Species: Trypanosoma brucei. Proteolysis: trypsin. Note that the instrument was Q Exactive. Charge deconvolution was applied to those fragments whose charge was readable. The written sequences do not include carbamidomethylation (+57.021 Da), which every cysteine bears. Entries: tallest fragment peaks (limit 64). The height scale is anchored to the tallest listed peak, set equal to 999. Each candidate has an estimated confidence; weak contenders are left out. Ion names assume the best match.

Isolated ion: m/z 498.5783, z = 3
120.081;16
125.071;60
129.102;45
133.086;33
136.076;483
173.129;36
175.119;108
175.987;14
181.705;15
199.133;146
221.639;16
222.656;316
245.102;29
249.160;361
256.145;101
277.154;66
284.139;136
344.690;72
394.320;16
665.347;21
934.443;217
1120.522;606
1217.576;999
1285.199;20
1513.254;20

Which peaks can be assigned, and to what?
1217.576 [y9] | 1120.522 [y8] | 136.076 [immonium Y] | 249.160 [a2] | 222.656 [y3^2] | 934.443 [y7] | 284.139 [PW internal] | 175.119 [y1] | 256.145 [PW-CO internal] | 344.690 [y5^2] | 277.154 [b2]

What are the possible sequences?
YLPWMDEDIRR (prob. 0.99)

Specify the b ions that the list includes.
b2.

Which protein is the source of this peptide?
Sodium stibogluconate resistance protein (Tb07.27E10.660, Q57ZF5), residues 363 to 373.

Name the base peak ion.
That peak, m/z 1217.576, is y9: the last 9 residues (PWMDEDIRR), charge 1+.

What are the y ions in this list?
y1, y3, y5, y7, y8 and y9.